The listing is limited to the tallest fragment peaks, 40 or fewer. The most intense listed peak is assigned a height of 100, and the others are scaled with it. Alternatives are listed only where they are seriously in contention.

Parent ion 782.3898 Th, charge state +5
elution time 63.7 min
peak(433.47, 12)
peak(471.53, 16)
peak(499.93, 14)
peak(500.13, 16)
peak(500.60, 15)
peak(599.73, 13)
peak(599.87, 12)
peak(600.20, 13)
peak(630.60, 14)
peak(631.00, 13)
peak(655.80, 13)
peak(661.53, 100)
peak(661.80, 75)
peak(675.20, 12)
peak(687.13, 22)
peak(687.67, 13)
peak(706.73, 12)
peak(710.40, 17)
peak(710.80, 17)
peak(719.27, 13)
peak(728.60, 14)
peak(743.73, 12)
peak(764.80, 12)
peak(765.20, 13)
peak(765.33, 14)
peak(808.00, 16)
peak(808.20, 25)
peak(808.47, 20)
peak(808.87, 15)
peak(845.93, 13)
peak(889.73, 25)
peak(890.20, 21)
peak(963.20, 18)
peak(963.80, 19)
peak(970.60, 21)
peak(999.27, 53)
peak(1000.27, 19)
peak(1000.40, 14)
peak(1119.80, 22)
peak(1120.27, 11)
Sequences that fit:
1. [TMTpro]-ADNNFNK[TMTpro]EQQNAFYEILNM[Oxidation]PNLNEEQR (prob. 90%)
PTMs: a TMTpro tag on the N-terminus, a TMTpro tag on K7 and oxidation on M19
Formula: C156[13C]14H261N43[15N]4O56S
Matched intensity: 20%
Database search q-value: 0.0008
Protein: Immunoglobulin G-binding protein A (spa, P38507)
Position in protein: 154-180
Measured neutral mass: 3906.913 Da
Residues the ladder does not order: A1-N4, F5-Q9, Q10-A12, E15-L17, N18-L22, N23-R27
What each peak is: 631.00 -> y10^2, 675.20 -> y5, 719.27 -> b4, 808.47 -> y13^2, 890.20 -> y14^2, 963.80 -> y15^2, 999.27 -> y16^2 or y8, 1120.27 -> y18^2

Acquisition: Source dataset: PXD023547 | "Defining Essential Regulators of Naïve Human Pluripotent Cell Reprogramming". Organism(s): Homo sapiens. Conditions of this sample: material: pluripotent stem cell chromatin; extract: anti-PCGF3+5 chromatin immunoprecipitation (RIME). For digestion, trypsin was used. Fragmentation by CID; spectra measured on Orbitrap Fusion Lumos. Fragment masses are of low resolution, good to about 0.5 m/z.